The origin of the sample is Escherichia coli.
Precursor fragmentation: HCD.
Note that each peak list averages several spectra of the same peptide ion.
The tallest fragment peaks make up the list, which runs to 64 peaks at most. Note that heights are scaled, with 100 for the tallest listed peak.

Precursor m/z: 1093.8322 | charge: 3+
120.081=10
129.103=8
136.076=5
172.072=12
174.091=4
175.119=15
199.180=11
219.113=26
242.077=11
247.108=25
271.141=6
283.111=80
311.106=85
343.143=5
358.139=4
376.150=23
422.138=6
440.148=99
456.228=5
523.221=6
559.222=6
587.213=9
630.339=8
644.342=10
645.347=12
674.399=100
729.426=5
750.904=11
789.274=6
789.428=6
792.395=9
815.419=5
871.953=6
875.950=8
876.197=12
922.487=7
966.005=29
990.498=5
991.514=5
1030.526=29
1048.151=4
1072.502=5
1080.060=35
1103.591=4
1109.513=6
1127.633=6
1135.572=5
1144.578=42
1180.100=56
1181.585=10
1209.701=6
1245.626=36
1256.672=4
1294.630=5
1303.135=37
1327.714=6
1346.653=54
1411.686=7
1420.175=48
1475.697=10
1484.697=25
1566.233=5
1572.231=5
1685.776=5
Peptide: M[+15.9949]YEFSDMAEVESTLEQLAN[+0.9840]REDGPFVVR 90%
Share of listed intensity explained: 43%
Taxon: Escherichia coli
Order taken from the database: M1-Y2, S5-D6, M7-E21, G23-V27
What each peak is:
immonium F 120.08
immonium Y 136.08
y1 175.12
b2-CH4SO 247.11
a2 283.11
b2 311.11
b3-CH4SO 376.15
b3-H2O 422.14
b3 440.15
b4-CH4SO 523.22
a4 559.22
b4 587.21
y6 674.40
b6 789.27
y7 789.43
precursor-CH4SO^3 1072.50
y23-H2O^2 1294.63
y25-H2O^2 1411.69